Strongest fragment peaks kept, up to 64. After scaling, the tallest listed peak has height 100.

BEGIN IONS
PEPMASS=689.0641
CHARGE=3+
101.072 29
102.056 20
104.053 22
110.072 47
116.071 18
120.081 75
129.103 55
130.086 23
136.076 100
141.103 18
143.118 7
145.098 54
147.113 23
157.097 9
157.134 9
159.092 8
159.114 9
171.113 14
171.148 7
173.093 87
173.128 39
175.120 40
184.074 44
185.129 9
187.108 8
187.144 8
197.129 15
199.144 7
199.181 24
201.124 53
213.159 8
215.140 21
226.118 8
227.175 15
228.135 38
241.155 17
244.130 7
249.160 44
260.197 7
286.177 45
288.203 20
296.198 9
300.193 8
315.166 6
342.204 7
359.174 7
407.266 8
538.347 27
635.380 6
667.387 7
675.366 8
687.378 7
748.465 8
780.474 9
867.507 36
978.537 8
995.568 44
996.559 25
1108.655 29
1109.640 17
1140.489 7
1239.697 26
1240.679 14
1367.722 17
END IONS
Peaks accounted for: y1 +R 175.12, y2 +L 288.20, y4 +HI 538.35, y5 +E 667.39, y6 +L 780.47, y7 +S 867.51, y8 +Q 995.57, y9 +I 1108.66, y10 +M 1239.70, b2 +TA 173.09, b3 +L 286.18, y8-NH3 978.54, y11-H2O 2+ 675.37, a2 145.10, internal TVV 300.19, internal VQM 359.17, imm Q 101.07, imm E 102.06, imm M 104.05, imm H 110.07
Plausible peptides: {"TALITVVQMIQSLEHILR": 0.99}
Mods: none
Molecular formula: C92H161N25O26S
Monoisotopic mass: 2064.1765 Da
Precursor mass error: -2.9 ppm
Matched intensity: 39%
Backbone bonds with an ion: 11 of 17
Source protein: SAM binding domain-containing protein (NCU07784, Q1K681)
Location: 737-754
Organism: Neurospora crassa
Precursor neutral mass: 2064.170 Da
Order not shown by the fragments: T1-A2, I4-Q8, H15-I16

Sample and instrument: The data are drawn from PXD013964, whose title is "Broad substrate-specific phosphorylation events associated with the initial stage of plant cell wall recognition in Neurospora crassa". Taxon: Neurospora crassa. Sample details: strain: FGSC 2489; genotype: wild type; medium: Vogel's salts, pre-grown on 2% sucrose; treatment: D-galacturonic acid + L-rhamnose; dose: 1 mM each; time: 2 minute. The protease here was trypsin. Acquisition was done on Q Exactive.